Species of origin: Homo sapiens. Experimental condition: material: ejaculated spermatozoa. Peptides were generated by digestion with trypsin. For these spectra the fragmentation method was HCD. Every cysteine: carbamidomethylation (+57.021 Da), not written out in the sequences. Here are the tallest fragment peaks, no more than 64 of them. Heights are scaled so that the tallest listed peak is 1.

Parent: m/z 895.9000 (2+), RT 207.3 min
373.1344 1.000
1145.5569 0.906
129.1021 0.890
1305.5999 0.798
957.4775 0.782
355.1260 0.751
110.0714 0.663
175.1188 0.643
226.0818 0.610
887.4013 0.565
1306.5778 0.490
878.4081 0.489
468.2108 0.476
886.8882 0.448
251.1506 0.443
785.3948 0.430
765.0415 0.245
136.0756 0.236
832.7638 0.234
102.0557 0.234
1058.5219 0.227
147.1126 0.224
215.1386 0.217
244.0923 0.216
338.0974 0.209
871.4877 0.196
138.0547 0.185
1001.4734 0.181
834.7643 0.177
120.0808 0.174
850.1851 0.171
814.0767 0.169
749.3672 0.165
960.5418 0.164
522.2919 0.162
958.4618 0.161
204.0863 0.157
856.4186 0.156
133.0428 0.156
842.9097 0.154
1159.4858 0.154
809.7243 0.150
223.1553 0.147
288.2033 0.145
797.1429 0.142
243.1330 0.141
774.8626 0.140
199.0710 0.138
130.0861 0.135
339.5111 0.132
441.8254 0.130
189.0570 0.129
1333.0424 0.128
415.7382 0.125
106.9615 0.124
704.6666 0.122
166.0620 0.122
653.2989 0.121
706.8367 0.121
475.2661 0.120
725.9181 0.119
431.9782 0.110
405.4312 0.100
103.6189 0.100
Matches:
1. ENELCSTTAYFRGDK 90%
Chemical formula: C75H115N21O28S | Calculated mass: 1789.7941 Da | Precursor error: -4.8 ppm | Cleavages seen: 10 of 14 | From protein: Prostate and testis expressed protein 4 (PATE4, P0C8F1) | Residues: 47-61 | Species: Homo sapiens | Measured neutral mass: 1789.785 Da | Residues the ladder does not order: E1-N2, Y10-F11, R12-D14
Fragment annotation: 102.0557 -> a1; 120.0808 -> imm. F; 129.1021 -> y1-H2O; 130.0861 -> y1-NH3; 133.0428 -> imm. C(cam); 136.0756 -> imm. Y; 147.1126 -> y1; 215.1386 -> int. EL-CO; 226.0818 -> b2-H2O; 243.1330 -> int. EL; 244.0923 -> b2; 355.1260 -> b3-H2O; 373.1344 -> b3; 468.2108 -> b4-H2O; 475.2661 -> y4; 653.2989 -> y11++; 785.3948 -> y6; 856.4186 -> y7; 886.8882 -> precursor-H2O++; 887.4013 -> precursor-NH3++; 957.4775 -> y8; 1058.5219 -> y9; 1145.5569 -> y10; 1305.5999 -> y11